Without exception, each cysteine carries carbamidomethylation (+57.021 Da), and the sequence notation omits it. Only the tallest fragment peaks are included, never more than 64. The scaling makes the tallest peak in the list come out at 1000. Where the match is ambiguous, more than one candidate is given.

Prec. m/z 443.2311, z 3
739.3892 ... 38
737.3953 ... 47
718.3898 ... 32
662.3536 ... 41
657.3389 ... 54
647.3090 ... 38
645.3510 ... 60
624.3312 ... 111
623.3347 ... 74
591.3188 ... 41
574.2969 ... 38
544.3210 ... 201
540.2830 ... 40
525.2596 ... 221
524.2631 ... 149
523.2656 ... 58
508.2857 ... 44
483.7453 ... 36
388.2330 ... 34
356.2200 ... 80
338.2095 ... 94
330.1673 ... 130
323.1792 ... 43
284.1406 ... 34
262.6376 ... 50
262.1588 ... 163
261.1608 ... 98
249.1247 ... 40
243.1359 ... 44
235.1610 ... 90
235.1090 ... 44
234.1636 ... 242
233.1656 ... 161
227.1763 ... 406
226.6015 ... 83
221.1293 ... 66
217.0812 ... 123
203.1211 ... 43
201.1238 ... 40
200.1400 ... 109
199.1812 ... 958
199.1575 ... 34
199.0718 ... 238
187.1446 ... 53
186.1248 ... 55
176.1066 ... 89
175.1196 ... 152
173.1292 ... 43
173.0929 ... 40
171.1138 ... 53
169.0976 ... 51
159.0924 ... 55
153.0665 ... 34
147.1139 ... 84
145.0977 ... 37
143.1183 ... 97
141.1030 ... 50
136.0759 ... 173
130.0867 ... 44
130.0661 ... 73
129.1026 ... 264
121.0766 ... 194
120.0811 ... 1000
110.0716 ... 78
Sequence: FTLGTYHIYGR 0.99
Formula: C63H90N16O16
Cleavages seen: 5 of 10
Neutral mass: 1326.671 Da
Order not fixed by the main ion series: F1-T2, G4-Y6, I8-G10
Fragment ions:
Imm-H 110.07
Imm-F 120.08
Imm-Y 136.08
y1 175.12
a2 221.13
b2 249.12
y5^2+ 323.18
y8^2+ 483.75
y4 508.29
y9^2+ 540.28
y5 645.35

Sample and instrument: Sample from Arabidopsis thaliana. The sample: strain: Col-0; genotype: wild type; treatment: 15N metabolic labelling. Digest: trypsin. Instrument: Orbitrap Exploris 240; fragmentation: HCD.